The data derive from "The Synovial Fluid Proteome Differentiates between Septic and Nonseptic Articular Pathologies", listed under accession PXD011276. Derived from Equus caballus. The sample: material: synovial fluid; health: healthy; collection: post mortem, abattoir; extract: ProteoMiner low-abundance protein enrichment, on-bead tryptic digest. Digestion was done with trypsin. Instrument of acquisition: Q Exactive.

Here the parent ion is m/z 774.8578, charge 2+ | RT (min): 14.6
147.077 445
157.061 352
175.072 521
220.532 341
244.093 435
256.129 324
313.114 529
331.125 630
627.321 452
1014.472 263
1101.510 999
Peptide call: SSSSVSC[Carbamidomethyl]QVTH[Carbamidomethyl]QGK - 0.35
Measured neutral mass: 1547.701 Da
Ion assignments: 1101.510 [y9] | 331.125 [b4-H2O] | 175.072 [b2] | 627.321 [y5] | 147.077 [a2] | 244.093 [b3-H2O] | 157.061 [b2-H2O] | 1014.472 [y8]